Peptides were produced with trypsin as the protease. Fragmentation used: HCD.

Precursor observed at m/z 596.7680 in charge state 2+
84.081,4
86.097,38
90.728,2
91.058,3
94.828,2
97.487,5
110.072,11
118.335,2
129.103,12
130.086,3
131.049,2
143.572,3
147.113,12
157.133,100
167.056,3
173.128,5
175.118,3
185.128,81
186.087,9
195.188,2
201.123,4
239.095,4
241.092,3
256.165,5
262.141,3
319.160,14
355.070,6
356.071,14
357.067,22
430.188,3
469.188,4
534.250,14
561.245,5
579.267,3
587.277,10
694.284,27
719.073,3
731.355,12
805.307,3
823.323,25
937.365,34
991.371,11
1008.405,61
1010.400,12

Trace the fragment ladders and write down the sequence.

The precursor has m/z 596.7680 and charge 2+, which gives a neutral mass of 1191.521 Da.

Here is the y series, read from the C-terminus and starting from water plus a proton (19.018):
y1 147.113: +128.095 = K
y2 262.141: +115.028 = D
y3 319.160: +57.019 = G
y5 534.250: +215.090 = a gap consistent with N + T, or Q + S
y6 694.284: +160.034 = C(+57.02)
y7 823.323: +129.039 = E
y8 937.365: +114.042 = N
y9 1008.405: +71.040 = A
MH+ - last y ion: 184.12 = a gap consistent with A + L/I

b fragments, read from the N-terminus, starting with one proton (1.007):
b2 185.128: +184.121 = a gap consistent with A + L/I
b3 256.165: +71.037 = A

Reading, N- to C-terminus: <gap 184.121>ANEC[+57.0215]<gap 215.090>GDK (unresolved stretches are given as masses).

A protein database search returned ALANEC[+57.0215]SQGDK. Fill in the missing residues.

The gap of 184.121 is AL, calculated 184.121.
The gap of 215.090 is SQ, calculated 215.091.
The peptide's calculated mass is 1191.519 Da.

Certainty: 99%
Labelled peaks:
Imm-K-NH3: 84.081
Imm-L/I: 86.097
y1-H2O: 129.103
y1-NH3: 130.086
y1: 147.113
a2: 157.133
b2: 185.128
int. AN: 186.087
b3: 256.165
y2: 262.141
y3: 319.160
y4-NH3: 430.188
y8++: 469.188
y5: 534.250
y10++: 561.245
y6: 694.284
y7-H2O: 805.307
y7: 823.323
y8: 937.365
y9-NH3: 991.371
y9: 1008.405